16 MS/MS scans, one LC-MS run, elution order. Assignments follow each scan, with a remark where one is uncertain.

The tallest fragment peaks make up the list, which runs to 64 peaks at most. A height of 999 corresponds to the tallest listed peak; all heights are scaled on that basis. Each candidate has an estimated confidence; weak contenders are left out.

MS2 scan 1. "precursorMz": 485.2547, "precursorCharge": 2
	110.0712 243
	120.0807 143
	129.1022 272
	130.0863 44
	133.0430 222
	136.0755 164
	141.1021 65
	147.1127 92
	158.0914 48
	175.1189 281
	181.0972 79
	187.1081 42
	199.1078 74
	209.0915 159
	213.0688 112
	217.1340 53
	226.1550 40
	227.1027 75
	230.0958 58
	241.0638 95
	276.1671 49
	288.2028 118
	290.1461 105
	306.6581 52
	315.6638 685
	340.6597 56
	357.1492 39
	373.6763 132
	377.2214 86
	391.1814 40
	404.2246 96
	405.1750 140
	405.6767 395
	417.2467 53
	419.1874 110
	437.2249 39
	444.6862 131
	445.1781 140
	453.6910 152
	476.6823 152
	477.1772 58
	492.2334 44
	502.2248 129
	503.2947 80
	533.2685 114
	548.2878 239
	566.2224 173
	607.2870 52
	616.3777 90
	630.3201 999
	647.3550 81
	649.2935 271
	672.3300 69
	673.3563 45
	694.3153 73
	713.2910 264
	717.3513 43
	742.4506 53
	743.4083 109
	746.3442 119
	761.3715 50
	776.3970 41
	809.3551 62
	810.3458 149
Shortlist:
1. EPIPEQTR (confidence 95%)
Fragment ions:
mz,ion
158.0914,y(1)-NH3
175.1189,y(1)
199.1078,a(2)
209.0915,b(2)-H2O
227.1027,b(2)
276.1671,y(2)
306.6581,y(5)-H2O 2+
315.6638,y(5) 2+
404.2246,y(3)
533.2685,y(4)
630.3201,y(5)
743.4083,y(6)
Further peaks fit a co-eluting peptide: C[+57.0215]PFM[+15.9949]EDR/2 at m/z 485.69, with y(2) 290.1461, y(3) 419.1874, y(4) 566.2224, y(5) 713.2910, y(6) 810.3458

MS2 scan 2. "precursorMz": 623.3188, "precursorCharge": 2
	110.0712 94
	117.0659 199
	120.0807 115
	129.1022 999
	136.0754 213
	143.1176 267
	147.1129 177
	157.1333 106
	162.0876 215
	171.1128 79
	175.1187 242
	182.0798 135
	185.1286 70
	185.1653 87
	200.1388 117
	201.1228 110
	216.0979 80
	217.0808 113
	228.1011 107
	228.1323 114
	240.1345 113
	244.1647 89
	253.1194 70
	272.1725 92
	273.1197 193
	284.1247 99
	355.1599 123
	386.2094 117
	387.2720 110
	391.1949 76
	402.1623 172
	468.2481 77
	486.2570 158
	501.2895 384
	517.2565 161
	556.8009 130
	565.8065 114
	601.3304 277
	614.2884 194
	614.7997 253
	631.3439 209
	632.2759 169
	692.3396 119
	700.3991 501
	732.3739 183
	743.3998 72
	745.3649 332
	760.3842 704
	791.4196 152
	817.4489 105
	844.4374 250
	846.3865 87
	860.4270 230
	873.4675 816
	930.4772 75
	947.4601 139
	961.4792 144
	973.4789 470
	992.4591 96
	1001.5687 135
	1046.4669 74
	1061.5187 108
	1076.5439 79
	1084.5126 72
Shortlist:
1. ALNSQMPLESR (confidence 90%)
Fragment ions:
mz,ion
157.1333,a(2)
175.1187,y(1)
185.1286,b(2)
386.2094,b(4)
391.1949,y(3)
601.3304,y(5)
614.7997,precursor-NH3 2+
732.3739,y(6)
860.4270,y(7)
947.4601,y(8)
1061.5187,y(9)

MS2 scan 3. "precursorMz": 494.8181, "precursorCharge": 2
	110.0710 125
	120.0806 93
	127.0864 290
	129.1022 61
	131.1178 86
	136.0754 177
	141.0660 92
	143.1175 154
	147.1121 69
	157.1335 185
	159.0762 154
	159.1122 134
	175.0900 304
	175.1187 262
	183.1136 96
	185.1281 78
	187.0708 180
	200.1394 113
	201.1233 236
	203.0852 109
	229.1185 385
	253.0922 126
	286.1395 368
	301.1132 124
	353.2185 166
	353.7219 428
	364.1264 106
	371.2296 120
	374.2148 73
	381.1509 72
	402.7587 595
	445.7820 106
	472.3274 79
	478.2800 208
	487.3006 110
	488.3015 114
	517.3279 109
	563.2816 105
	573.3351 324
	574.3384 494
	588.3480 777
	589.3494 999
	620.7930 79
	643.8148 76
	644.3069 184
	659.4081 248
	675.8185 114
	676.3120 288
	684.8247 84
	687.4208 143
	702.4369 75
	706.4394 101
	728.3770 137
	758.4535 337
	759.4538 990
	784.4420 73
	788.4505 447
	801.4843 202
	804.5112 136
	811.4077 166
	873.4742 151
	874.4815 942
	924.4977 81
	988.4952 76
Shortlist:
1. LAGFKALLR (confidence 25%)
Fragment ions:
mz,ion
120.0806,imm F
157.1335,a(2)
175.1187,y(1)
185.1281,b(2)
402.7587,y(7) 2+
472.3274,y(4)
588.3480,b(6)
804.5112,y(7)
Further peaks fit a co-eluting peptide: IDGITIQAR/2 at m/z 493.78, with b(2) 229.1185, b(3) 286.1395, y(3) 374.2148, y(4) 487.3006, y(7) 758.4535, y(8) 873.4742

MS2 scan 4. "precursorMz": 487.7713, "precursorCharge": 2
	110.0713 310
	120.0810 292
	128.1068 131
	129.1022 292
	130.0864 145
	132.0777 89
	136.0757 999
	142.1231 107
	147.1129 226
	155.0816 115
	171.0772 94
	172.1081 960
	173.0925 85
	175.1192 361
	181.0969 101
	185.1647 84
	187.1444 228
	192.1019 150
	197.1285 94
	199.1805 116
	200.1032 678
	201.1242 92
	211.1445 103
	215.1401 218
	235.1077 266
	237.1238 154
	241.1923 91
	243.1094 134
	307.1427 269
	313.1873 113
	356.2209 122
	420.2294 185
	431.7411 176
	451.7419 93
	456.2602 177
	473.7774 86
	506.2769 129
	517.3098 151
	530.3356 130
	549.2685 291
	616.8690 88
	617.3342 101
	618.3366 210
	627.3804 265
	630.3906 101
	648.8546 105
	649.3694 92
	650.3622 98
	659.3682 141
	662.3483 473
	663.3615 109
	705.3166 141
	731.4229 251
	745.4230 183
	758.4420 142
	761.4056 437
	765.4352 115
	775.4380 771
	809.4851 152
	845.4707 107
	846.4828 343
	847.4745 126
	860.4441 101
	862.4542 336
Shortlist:
1. QALELIC[+57.0215]K (confidence 80%)
Fragment ions:
mz,ion
129.1022,y(1)-H2O
130.0864,y(1)-NH3
147.1129,y(1)
172.1081,a(2)
200.1032,b(2)
307.1427,y(2)
313.1873,b(3)
356.2209,LEL internal
420.2294,y(3)
662.3483,y(5)
775.4380,y(6)
846.4828,y(7)

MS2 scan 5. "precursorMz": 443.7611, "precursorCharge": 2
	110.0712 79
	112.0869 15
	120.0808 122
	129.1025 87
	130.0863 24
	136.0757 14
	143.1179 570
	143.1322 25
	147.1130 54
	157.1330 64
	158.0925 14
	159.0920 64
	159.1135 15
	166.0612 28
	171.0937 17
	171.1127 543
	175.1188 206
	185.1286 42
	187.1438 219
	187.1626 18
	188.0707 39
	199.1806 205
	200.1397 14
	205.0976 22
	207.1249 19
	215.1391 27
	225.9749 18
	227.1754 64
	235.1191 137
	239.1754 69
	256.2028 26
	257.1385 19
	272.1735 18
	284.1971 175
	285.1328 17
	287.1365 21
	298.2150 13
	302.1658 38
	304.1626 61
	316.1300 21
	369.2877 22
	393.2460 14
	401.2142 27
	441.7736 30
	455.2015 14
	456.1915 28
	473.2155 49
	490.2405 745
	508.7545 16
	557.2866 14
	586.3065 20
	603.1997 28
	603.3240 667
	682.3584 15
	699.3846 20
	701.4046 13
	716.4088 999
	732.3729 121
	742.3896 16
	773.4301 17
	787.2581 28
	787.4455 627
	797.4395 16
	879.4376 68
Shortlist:
1. VALIWER (confidence 90%)
Fragment ions:
mz,ion
112.0869,imm R-NH3
143.1179,a(2)
157.1330,AL-CO internal
158.0925,y(1)-NH3
159.0920,imm W
171.1127,b(2)
175.1188,y(1)
185.1286,AL internal
199.1806,LI-CO internal
227.1754,LI internal
256.2028,a(3)
284.1971,b(3)
287.1365,y(2)-NH3
298.2150,ALI internal
302.1658,y(4) 2+
304.1626,y(2)
316.1300,WE internal
473.2155,y(3)-NH3
490.2405,y(3)
603.3240,y(4)
699.3846,y(5)-NH3
716.4088,y(5)
787.4455,y(6)

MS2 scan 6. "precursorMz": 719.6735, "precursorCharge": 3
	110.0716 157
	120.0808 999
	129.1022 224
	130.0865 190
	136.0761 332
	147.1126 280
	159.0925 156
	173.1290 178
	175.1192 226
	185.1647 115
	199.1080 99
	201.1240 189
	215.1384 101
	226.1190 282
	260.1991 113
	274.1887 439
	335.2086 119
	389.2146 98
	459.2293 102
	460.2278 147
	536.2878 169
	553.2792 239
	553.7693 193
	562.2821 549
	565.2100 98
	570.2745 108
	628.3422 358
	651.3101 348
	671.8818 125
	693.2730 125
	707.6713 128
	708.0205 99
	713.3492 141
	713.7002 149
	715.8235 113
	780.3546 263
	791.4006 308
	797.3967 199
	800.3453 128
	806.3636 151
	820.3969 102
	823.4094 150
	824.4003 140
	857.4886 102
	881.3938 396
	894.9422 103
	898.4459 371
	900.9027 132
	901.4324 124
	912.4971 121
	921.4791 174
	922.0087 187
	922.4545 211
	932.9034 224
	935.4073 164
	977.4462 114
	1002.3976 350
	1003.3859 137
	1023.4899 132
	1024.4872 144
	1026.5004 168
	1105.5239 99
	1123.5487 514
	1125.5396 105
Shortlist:
1. ASC[+57.0215]M[+15.9949]VQIEVPQTC[+57.0215]SYIVR (confidence 99%)
Fragment ions:
mz,ion
136.0761,imm Y
175.1192,y(1)
274.1887,y(2)
553.2792,y(9)-H2O 2+
553.7693,y(9)-NH3 2+
562.2821,y(9) 2+
565.2100,b(5)
693.2730,b(6)
797.3967,y(6)
806.3636,b(7)
898.4459,y(7)
935.4073,b(8)
1026.5004,y(8)
1105.5239,y(9)-H2O
1123.5487,y(9)
Further peaks fit a co-eluting peptide: TPEELDDSDFETEDFDVR/3 at m/z 720.31, with b(2) 199.1080, y(3) 389.2146, b(5) 570.2745, y(5) 651.3101, y(6) 780.3546, b(9) 1002.3976

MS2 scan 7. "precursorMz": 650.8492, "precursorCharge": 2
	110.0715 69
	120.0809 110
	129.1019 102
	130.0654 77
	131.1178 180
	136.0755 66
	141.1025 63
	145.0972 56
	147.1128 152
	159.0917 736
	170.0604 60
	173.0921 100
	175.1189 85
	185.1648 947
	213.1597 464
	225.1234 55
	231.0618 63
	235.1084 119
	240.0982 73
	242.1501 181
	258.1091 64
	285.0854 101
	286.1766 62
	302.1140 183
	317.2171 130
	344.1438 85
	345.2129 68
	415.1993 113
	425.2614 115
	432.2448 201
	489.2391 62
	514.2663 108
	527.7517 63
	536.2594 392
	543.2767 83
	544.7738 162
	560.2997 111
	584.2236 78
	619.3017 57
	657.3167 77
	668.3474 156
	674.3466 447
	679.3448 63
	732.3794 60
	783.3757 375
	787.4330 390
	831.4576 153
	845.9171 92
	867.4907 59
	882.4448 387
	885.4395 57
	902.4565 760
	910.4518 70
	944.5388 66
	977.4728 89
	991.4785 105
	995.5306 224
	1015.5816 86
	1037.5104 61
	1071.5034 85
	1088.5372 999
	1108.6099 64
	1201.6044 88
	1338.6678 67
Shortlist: no peptide assigned
Seems to contain ions of: LQQELDDLLVDQDHLR/3 at m/z 650.67, with y(1) 175.1189, b(2) 242.1501, y(3) 425.2614, y(5) 668.3474, y(6) 783.3757, y(7) 882.4448, y(8) 995.5306, y(9) 1108.6099, y(11) 1338.6678

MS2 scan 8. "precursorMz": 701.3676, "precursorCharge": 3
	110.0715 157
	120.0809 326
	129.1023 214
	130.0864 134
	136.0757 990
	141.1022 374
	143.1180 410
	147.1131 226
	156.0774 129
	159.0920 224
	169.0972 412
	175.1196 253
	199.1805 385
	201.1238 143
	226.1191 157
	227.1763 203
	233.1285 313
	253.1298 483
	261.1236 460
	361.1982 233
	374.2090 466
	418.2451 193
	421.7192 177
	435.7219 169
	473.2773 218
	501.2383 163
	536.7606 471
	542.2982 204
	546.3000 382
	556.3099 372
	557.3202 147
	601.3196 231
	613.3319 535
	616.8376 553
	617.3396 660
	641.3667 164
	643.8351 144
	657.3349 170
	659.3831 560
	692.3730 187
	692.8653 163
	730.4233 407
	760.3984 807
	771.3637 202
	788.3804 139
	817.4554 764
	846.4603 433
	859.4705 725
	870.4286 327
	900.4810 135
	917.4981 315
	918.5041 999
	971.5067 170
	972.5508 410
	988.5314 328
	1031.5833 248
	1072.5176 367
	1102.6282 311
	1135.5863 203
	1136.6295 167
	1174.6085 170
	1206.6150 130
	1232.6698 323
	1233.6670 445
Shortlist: no confident match

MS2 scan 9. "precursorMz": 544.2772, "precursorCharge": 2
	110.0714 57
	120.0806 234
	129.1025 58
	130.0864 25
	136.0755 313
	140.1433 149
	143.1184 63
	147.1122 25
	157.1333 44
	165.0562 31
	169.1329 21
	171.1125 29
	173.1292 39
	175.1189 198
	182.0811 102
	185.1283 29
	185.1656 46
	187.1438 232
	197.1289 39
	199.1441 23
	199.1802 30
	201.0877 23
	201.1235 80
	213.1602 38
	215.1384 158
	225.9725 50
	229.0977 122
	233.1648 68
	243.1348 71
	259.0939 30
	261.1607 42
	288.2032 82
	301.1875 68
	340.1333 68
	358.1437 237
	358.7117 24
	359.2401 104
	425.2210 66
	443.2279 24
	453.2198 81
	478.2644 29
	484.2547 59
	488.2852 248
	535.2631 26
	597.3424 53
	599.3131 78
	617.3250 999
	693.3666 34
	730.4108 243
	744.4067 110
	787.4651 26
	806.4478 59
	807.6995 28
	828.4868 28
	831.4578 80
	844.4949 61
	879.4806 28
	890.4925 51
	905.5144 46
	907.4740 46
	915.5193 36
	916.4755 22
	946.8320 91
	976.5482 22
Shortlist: no confident match

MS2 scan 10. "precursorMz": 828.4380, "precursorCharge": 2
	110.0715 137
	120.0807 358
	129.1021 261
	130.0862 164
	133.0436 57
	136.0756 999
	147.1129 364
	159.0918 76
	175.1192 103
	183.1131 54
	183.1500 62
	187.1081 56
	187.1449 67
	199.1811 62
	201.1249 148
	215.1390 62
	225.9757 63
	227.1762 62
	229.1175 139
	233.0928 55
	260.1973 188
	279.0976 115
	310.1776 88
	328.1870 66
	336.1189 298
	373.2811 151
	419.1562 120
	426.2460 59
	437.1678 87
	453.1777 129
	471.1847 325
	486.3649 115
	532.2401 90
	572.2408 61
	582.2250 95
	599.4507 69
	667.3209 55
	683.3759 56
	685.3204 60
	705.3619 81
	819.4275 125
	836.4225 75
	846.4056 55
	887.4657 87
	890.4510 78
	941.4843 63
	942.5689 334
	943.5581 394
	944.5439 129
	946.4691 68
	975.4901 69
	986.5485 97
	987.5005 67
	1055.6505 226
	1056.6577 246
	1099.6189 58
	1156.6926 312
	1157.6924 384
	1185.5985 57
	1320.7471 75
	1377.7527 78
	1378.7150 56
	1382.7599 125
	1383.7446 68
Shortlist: no reliable match

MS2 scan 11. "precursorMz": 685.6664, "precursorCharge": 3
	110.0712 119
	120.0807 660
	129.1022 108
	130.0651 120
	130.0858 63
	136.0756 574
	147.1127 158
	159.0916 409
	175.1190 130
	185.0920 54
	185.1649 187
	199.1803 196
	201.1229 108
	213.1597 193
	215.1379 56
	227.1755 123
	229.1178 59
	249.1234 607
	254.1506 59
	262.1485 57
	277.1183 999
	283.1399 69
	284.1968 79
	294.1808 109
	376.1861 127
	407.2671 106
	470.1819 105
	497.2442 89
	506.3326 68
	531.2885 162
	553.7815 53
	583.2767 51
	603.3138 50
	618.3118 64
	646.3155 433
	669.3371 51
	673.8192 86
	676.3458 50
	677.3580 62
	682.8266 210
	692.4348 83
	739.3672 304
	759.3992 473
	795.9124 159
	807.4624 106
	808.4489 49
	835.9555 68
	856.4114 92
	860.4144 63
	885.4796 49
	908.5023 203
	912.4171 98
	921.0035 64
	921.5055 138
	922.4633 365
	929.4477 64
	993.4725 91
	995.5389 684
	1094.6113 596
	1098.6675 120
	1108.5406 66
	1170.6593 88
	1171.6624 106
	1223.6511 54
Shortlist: no reliable match
Seems to contain ions of: FEVSTDSVVLFK/2 at m/z 685.87, with y(1) 147.1127, b(2) 277.1183, y(2) 294.1808, b(3) 376.1861, y(3) 407.2671, y(4) 506.3326, y(6) 692.4348, y(7) 807.4624, y(8) 908.5023, y(9) 995.5389, y(10) 1094.6113, y(11) 1223.6511

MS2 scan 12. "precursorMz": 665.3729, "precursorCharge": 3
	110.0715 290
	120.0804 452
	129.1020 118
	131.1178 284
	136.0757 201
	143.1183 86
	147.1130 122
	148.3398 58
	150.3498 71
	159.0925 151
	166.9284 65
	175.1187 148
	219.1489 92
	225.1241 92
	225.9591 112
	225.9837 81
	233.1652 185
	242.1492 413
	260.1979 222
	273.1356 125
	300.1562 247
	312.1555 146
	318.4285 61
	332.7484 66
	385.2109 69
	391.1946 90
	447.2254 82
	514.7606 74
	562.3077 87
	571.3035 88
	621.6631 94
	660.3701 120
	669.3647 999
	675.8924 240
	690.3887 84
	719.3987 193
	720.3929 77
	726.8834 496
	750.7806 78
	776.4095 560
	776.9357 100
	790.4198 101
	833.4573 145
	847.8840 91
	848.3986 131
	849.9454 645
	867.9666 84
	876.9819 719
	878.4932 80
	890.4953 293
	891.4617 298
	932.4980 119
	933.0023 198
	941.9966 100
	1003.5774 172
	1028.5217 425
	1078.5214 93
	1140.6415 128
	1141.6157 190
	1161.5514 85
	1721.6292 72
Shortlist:
1. LQSDISPLHLSLSVLSER (confidence 90%)
Fragment ions:
mz,ion
110.0715,imm H
175.1187,y(1)
225.1241,b(2)-NH3
242.1492,b(2)
312.1555,b(3)-NH3
391.1946,y(3)
562.3077,y(10)-NH3 2+
675.8924,y(12) 2+
690.3887,y(6)
719.3987,y(13) 2+
833.4573,y(15) 2+
867.9666,y(16)-H2O 2+
876.9819,y(16) 2+
890.4953,y(8)
932.4980,y(17)-NH3 2+
933.0023,y(17)-NH3 2+ 13C
1003.5774,y(9)
1140.6415,y(10)

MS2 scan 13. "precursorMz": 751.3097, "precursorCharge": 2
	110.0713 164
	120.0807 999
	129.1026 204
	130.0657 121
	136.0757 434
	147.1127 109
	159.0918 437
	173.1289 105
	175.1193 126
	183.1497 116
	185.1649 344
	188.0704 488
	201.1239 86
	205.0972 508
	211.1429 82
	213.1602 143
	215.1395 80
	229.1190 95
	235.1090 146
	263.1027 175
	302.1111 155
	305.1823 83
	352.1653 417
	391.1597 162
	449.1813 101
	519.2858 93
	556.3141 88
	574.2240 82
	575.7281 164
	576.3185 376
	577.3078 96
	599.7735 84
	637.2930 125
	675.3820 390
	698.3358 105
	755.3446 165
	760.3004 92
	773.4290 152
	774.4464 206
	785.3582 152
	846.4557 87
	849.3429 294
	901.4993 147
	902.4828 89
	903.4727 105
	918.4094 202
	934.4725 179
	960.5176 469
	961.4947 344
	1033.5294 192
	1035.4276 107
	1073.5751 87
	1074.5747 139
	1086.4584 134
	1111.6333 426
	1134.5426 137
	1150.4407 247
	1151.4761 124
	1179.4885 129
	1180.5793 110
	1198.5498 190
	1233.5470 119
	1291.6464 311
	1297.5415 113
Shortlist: unknown
Seems to contain ions of: VAEEHAPSIVFIDEIDAIGTK/3 at m/z 752.07, with y(1) 147.1127, y(3) 305.1823, b(6) 637.2930, y(8) 846.4557, b(10) 1033.5294, y(10) 1074.5747

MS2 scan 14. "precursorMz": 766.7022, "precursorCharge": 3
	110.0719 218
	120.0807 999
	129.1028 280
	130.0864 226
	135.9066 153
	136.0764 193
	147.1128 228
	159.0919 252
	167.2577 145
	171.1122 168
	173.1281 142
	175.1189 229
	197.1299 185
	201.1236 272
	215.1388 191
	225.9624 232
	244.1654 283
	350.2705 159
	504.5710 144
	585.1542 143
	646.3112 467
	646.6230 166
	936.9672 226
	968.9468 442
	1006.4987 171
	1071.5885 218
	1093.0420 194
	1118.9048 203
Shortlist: no confident match

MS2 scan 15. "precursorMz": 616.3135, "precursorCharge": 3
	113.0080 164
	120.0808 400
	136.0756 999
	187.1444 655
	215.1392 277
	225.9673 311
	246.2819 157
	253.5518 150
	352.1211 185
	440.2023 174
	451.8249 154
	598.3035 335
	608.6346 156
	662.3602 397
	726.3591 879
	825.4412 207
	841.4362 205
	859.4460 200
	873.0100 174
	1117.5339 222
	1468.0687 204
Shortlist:
1. TLSSDLIEYVQYM[+15.9949]IR (confidence 90%)
Fragment ions:
mz,ion
136.0756,imm Y
187.1444,a(2)
215.1392,b(2)
598.3035,y(4)
662.3602,y(5)-CH4SO
726.3591,y(5)
825.4412,y(6)
841.4362,b(8)-H2O
859.4460,b(8)
1117.5339,y(8)

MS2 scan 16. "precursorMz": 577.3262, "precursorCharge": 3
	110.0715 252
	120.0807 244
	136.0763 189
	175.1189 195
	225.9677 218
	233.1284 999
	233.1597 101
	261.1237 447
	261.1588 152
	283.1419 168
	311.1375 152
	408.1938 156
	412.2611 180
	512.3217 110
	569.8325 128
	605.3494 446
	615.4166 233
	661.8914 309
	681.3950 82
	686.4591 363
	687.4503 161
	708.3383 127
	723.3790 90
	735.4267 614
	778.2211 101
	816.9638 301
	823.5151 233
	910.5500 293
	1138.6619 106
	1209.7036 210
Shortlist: no confident match

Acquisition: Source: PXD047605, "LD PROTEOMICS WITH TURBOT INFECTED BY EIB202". Species of origin: Scophthalmus maximus. Experimental condition: material: liver lipid droplets; time: 48 hours post-injection; treatment: PBS injection (control). Peptides were produced with trypsin as the protease. Spectra were recorded on Q Exactive HF using HCD fragmentation.